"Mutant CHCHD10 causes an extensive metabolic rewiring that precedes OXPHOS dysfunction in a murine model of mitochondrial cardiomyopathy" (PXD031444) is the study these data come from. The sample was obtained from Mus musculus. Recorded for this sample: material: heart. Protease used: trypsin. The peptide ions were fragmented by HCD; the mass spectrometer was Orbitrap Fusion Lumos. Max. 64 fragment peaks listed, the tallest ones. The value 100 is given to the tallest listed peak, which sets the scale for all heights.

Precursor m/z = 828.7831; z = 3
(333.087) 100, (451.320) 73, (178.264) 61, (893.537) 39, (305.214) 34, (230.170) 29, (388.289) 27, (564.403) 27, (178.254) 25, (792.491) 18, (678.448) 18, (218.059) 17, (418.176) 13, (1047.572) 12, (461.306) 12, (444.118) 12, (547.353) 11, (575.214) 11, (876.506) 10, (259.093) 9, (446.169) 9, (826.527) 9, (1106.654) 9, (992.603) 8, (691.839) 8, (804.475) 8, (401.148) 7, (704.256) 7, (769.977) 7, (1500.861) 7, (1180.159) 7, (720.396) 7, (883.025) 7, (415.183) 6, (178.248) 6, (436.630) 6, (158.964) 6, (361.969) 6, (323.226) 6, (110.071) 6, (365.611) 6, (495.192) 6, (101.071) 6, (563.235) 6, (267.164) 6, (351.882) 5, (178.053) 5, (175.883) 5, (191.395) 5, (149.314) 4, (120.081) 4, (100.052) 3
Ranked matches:
  C(cam)GDLEEELK(tmtpro)NVTNNLK(tmtpro) (confidence 99%)
PTMs: carbamidomethylation on C1, a TMTpro tag on K9 and a TMTpro tag on K16 | Elemental formula: C93[13C]14H180N24[15N]4O36S | Calculated mass: 2483.3187 Da | Precursor error: +3.5 ppm | Matched intensity: 58% | Species: Mus musculus | Precursor neutral mass: 2483.327 Da
Fragment annotation:
218.06,b_2
259.09,EE internal
305.21,tag ion
333.09,b_3
415.18,GDLE internal
418.18,a_4
446.17,b_4
451.32,y_1
547.35,K(tmtpro)N internal
564.40,y_2
575.21,b_5
678.45,y_3
704.26,b_6
769.98,y_8(2+)
792.49,y_4
804.48,EELK(tmtpro) internal
826.53,y_9(2+)
876.51,y_5-17
893.54,y_5
992.60,y_6
1106.65,y_7